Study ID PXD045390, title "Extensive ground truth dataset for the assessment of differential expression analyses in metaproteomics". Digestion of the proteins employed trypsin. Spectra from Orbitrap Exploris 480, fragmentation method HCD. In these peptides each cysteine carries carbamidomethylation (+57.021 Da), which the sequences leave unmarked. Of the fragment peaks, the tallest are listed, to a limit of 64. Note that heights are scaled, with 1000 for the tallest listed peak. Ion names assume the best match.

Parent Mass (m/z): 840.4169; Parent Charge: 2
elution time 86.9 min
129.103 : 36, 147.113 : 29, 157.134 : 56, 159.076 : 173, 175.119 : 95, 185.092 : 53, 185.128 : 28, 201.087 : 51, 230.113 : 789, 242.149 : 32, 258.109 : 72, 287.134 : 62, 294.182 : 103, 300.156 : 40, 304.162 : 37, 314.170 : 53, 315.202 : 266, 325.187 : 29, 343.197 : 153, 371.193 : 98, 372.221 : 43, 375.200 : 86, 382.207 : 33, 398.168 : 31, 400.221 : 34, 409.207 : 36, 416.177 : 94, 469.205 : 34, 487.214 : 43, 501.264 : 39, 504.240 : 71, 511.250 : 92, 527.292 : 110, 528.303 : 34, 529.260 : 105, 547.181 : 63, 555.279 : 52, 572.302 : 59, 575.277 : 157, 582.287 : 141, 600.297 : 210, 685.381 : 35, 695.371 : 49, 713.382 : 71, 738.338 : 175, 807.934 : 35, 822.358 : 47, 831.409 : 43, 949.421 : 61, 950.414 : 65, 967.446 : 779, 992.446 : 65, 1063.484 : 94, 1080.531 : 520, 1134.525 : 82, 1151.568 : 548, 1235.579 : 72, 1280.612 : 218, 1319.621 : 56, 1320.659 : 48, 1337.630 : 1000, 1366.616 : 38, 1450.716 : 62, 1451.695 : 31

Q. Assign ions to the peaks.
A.
  175.119 y1 +R
  304.162 y2 +E
  375.200 y3 +A
  504.240 y4 +E
  575.277 y5 +A
  738.338 y6 +Y
  967.446 y8 +QT
  1080.531 y9 +I
  1151.568 y10 +A
  1280.612 y11 +E
  1337.630 y12 +G
  1450.716 y13 +I
  159.076 b2 +TG
  230.113 b3 +A
  343.197 b4 +I
  400.221 b5 +G
  529.260 b6 +E
  600.297 b7 +A
  713.382 b8 +I
  287.134 y2-NH3
  487.214 y4-NH3
  822.358 y7-NH3
  950.414 y8-NH3
  1319.621 y12-H2O
  325.187 b4-H2O
  382.207 b5-H2O
  511.250 b6-H2O
  582.287 b7-H2O
  695.371 b8-H2O
  315.202 a4
  372.221 a5
  501.264 a6
  572.302 a7
  831.409 p-H2O(2+)
  157.134 internal-AI-CO
  185.128 internal-AI
  201.087 internal-EA
  242.149 internal-IQ
  258.109 internal-GEA
  300.156 internal-IGE
  314.170 internal-EAI
  371.193 internal-AIGE

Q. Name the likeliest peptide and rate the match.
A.
- TGAIGEAIQTYAEAER 99%

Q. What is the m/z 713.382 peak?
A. m/z 713.382, ion b8, the first 8 residues (TGAIGEAI), charge 1+.